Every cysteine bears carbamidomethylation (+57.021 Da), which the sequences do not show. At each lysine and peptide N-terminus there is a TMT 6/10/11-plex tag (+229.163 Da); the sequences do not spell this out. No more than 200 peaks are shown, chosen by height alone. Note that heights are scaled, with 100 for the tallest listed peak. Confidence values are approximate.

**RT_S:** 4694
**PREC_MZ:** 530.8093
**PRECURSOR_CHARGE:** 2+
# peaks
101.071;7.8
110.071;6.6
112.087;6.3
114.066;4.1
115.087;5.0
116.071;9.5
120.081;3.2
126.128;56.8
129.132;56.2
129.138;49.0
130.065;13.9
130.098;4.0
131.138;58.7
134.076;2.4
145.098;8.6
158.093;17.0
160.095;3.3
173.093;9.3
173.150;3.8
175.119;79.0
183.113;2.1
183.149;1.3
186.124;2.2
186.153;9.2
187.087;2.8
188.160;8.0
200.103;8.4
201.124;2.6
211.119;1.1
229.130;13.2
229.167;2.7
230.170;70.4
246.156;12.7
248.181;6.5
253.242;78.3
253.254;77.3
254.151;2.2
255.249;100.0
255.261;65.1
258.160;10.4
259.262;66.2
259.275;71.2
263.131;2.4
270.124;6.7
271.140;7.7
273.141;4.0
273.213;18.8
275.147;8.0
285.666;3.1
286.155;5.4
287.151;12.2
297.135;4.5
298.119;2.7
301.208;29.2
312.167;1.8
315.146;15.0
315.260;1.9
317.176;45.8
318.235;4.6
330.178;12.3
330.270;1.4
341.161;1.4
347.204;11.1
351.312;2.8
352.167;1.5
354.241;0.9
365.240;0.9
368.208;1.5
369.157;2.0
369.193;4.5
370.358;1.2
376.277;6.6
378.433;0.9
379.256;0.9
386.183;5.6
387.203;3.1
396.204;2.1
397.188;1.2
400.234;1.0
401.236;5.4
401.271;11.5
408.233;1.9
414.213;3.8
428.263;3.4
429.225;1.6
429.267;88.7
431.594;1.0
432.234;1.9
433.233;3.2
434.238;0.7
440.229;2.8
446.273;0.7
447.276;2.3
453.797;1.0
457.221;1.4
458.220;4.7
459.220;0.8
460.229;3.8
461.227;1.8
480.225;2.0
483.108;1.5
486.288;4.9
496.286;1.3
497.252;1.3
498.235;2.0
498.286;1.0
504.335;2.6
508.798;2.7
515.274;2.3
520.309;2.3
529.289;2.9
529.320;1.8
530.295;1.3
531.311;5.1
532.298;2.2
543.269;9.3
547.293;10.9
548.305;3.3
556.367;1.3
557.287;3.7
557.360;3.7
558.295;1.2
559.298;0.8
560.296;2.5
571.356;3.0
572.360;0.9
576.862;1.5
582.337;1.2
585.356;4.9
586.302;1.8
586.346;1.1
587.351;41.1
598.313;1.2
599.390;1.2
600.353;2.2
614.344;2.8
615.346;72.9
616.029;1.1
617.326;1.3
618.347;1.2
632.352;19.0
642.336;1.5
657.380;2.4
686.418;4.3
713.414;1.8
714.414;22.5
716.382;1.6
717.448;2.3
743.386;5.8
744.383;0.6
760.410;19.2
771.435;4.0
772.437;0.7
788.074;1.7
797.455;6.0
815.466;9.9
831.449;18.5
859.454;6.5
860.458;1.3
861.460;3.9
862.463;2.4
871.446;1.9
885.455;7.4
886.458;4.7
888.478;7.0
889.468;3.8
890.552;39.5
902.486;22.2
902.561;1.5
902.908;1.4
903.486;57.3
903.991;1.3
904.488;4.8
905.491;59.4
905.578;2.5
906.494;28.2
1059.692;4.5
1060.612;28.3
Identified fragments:
mz,ion
175.119,y1 +R
246.156,y2 +A
347.204,y3 +T
446.273,y4 +V
632.352,y5 +W
760.410,y6 +Q
301.208,b1 +A
429.267,b2 +Q
615.346,b3 +W
714.414,b4 +V
815.466,b5 +T
158.093,y1-17
229.130,y2-17
330.178,y3-17
428.263,y4-18
614.344,y5-18
743.386,y6-17
797.455,b5-18
273.213,a1
401.271,a2
587.351,a3
686.418,a4
1060.612,precursor
369.193,int(WVT-18)
387.203,int(WVT)
414.213,int(QWV)
101.071,Imm-Q
112.087,Imm-R-17
230.170,intact tag
126.128,tag reporter
129.132,tag reporter
129.138,tag reporter
131.138,tag reporter
744.383,y6-17 M+1
Interpretation: AQWVTAR 98%
Mods: only the fixed ones
Molecular formula: C45[13C]4H78N13[15N]O12
Calculated monoisotopic mass: 1059.6028 Da
Error: +1.2 ppm
Neutral mass: 1059.604 Da

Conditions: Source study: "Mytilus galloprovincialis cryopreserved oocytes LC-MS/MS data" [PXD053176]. Sample source (organism): Mytilus galloprovincialis. Conditions of this sample: material: oocytes; multiplexed conditions: seawater control, DMSO 1.5 M, ethylene glycol 1.5 M, each cryoprotectant with flash freezing or monitored slow freezing; fraction: 7. Cleavage enzyme: trypsin. The spectra were recorded on LTQ Orbitrap Elite.